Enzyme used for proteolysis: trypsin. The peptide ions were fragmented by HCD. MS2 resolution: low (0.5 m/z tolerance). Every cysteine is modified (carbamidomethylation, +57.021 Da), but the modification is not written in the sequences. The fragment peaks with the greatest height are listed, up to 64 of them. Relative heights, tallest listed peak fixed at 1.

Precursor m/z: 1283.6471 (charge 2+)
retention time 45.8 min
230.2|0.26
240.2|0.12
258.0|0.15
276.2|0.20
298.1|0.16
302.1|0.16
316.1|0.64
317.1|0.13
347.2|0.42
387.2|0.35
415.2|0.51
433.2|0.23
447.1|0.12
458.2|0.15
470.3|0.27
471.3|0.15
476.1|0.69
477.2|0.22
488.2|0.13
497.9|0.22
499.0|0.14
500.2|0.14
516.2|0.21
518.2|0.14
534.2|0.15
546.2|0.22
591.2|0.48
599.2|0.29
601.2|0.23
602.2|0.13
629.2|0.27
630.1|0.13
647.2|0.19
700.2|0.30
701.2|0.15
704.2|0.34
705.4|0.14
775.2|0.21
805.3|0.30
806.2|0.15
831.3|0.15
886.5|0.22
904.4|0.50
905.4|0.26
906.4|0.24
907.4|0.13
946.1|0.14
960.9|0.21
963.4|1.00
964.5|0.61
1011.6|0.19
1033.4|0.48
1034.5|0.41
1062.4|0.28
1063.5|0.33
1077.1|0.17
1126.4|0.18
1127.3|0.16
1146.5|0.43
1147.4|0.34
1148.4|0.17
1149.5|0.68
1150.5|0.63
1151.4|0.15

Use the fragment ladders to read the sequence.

The precursor has m/z 1283.6471 and charge 2+, which gives a neutral mass of 2565.280 Da.

From the C-terminus, the y series, with water plus one proton (19.018) as its origin:
y2 276.2: +257.2 = a gap that fits A + W, or C(+57.02) + P, or E + K/Q, or R + T (order open)
y3 347.2: +71.0 = A
y4 476.1: +128.9 = E
y5 591.2: +115.1 = D
y6 704.2: +113.0 = L/I
y7 805.3: +101.1 = T
y8 906.4: +101.1 = T
y9 963.4: +57.0 = G
y10 1062.4: +99.0 = V
y11 1149.5: +87.1 = S
Gap from the last y ion to MH+: 1416.8 = a gap (residues unknown)

b ions read from the N-terminal end; the starting point is a proton (1.007):
b? 316.1: +315.1 = a gap that fits E + W (order open)
b? 415.2: +99.1 = V
b? 546.2: +131.0 = M
b? 647.2: +101.0 = T
b? 775.2: +128.0 = K/Q
b? 904.4: +129.2 = E
b? 1033.4: +129.0 = E
b? 1146.5: +113.1 = L/I

b 1146.5 plus y 1149.5 differs from the neutral mass plus two protons by 271.3 = a gap that fits D + R (order open)

Together the steps give [315.1 Da]VMT(K/Q)EEL[271.3 Da]SVGTTLDEA[257.2 Da], with each open stretch written as its mass. I and L are not distinguished.

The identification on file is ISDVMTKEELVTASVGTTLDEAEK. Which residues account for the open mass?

Gap 315.1 -> ISD (315.143)
Gap 271.3 -> VTA (271.153)
Gap 257.2 -> EK (257.138)
Calculated mass 2565.273 Da; observed 2565.280 Da.

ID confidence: 0.99
Labelled peaks: {"258.0": "y2-H2O", "276.2": "y2", "298.1": "b3-H2O", "316.1": "b3", "347.2": "y3", "415.2": "b4", "458.2": "y4-H2O", "476.1": "y4", "477.2": "y4 iso1", "518.2": "a5", "546.2": "b5", "591.2": "y5", "629.2": "b6-H2O", "630.1": "b6-H2O iso1", "647.2": "b6", "704.2": "y6", "705.4": "y6 iso1", "775.2": "b7", "805.3": "y7", "806.2": "y7 iso1", "904.4": "b8", "905.4": "b8 iso1", "906.4": "y8", "907.4": "y8 iso1", "963.4": "y9", "964.5": "y9 iso1", "1033.4": "b9", "1062.4": "y10", "1146.5": "b10", "1147.4": "b10 iso1", "1149.5": "y11"}